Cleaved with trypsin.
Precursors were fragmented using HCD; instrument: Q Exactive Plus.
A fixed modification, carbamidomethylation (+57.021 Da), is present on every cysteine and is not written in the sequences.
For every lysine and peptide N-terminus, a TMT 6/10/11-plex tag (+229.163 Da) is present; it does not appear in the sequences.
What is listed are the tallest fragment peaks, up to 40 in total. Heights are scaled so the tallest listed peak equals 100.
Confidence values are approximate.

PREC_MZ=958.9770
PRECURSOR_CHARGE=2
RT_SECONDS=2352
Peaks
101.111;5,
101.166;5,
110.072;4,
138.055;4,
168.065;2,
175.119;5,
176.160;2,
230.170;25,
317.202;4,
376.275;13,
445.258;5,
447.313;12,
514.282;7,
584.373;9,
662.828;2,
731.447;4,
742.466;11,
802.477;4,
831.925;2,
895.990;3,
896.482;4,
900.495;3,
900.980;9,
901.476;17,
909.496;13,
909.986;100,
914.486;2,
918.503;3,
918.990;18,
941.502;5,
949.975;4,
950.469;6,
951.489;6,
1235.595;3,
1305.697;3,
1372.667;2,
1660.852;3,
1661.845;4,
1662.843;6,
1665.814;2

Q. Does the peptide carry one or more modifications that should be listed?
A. Modified: yes (phosphorylation on S3).

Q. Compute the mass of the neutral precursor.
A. 1915.939 Da, which is the difference m/z − 1.00728 multiplied by 2.

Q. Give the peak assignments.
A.
- 376.275: y1 +K
- 447.313: y2 +A
- 584.373: y3 +H
- 731.447: y4 +F
- 802.477: y5 +A
- 1305.697: y9
- 317.202: b1 +S
- 445.258: b2 +Q
- 514.282: b3-H3PO4
- 1235.595: b9-H3PO4
- 1372.667: b10-H3PO4
- 909.986: parent-H3PO4++
- 949.975: parent-H2O++
- 950.469: parent-NH3++
- 110.072: H immonium
- 230.170: cleaved tag

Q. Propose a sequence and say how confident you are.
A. SQS[Phospho]FNNQAFHAK
Match probability: 0.99

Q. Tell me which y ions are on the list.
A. y1, y2, y3, y4, y5 and y9.